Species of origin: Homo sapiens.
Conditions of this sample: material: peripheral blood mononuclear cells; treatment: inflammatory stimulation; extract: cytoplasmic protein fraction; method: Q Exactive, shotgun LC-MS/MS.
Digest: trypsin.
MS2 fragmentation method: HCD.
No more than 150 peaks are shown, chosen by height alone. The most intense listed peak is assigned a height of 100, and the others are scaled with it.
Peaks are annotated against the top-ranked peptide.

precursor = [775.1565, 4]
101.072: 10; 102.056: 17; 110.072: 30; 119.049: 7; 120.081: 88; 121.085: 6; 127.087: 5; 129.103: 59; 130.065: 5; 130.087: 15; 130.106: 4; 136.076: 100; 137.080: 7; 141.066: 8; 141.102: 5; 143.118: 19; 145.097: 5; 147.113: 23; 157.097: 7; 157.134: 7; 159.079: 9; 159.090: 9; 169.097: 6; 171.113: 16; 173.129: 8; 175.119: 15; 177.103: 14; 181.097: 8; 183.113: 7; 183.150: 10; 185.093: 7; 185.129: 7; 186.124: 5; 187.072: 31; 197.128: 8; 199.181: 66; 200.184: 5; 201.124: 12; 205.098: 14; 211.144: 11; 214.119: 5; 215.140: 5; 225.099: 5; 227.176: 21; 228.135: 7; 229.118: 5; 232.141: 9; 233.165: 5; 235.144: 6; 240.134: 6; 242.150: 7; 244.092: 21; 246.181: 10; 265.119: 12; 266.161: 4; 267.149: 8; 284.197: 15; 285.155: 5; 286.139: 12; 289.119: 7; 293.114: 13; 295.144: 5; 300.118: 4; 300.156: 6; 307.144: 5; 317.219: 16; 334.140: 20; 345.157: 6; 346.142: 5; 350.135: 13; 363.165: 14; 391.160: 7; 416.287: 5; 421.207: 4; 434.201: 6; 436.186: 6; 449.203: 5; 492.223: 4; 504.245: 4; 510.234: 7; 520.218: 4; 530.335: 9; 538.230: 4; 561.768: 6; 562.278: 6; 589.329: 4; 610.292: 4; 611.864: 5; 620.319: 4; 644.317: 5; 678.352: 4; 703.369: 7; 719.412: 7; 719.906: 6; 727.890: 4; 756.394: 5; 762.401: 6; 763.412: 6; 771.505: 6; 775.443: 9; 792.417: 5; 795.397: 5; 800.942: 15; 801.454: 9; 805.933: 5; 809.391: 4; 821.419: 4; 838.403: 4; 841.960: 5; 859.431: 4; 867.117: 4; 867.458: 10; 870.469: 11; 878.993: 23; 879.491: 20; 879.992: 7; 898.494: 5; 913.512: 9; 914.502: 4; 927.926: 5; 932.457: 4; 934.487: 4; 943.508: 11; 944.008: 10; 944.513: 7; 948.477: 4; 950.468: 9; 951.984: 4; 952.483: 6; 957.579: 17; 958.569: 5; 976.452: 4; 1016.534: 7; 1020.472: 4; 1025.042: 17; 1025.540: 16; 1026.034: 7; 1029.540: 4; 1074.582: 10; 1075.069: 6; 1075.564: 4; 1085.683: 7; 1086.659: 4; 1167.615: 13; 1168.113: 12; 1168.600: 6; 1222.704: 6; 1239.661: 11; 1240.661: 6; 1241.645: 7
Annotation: y1 +K = 147.113; y2 +V = 246.181; y3 +A = 317.219; y4 +V = 416.287; y5 +N = 530.335; y7 +KI = 771.505; y9 +GE = 957.579; y10 +K = 1085.683; y11 +H = 1222.704; y11++ = 611.864; y13++ +TN = 719.412; y14++ +Y = 800.942; y16++ +GV = 878.993; y17++ +E = 943.508; y18++ +Y = 1025.042; y19++ +V = 1074.582; y21++ +GE = 1167.615; b2 +IL = 227.176; b3 +G = 284.197; b8 = 821.419; b9 +E = 950.468; y1-H2O = 129.103; y1-NH3 = 130.087; y14-NH3++ = 792.417; y15-NH3++ = 841.960; y16-NH3++ = 870.469; y17-H2O++ = 934.487; y18-NH3++ = 1016.534; b9-H2O = 932.457; a2 = 199.181; LG-CO internal = 143.118; GV internal = 157.097; LG internal = 171.113; GF-CO internal = 177.103; KG internal = 186.124; GE internal = 187.072; EV-CO internal = 201.124; GF internal = 205.098; NV internal = 214.119; IN internal = 228.135; EV internal = 229.118; GEG internal = 244.092; YT internal = 265.119; HK internal = 266.161; FF-CO internal = 267.149; NVA internal = 285.155; GEV internal = 286.139; YE internal = 293.114; FF internal = 295.144; LGE internal = 300.156; EGF internal = 334.140; YEG internal = 350.135; GEGF internal = 391.160; GVYT internal = 421.207; GEVY internal = 449.203; imm. E = 102.056; imm. H = 110.072; imm. F = 120.081; imm. Y = 136.076; imm. F iso1 = 121.085; y1-H2O iso1 = 130.106; imm. Y iso1 = 137.080; a2 iso1 = 200.184; y16++ iso1 = 879.491; y16++ iso2 = 879.992; y17++ iso1 = 944.008; y17++ iso2 = 944.513; y18++ iso1 = 1025.540; y18++ iso2 = 1026.034; y21++ iso1 = 1168.113
Top hit: ILGEGFFGEVYEGVYTNHKGEKINVAVK
Certainty: very high, 99%
Mods: none
Matched intensity: 67%
Bonds covered: 19 of 27
Protein: Protein-tyrosine kinase 2-beta (PTK2B, Q14289)
Observed mass: 3096.597 Da
Residues whose order the peaks leave open: E4-F7, G13-V14, T16-N17, G20-E21, K22-I23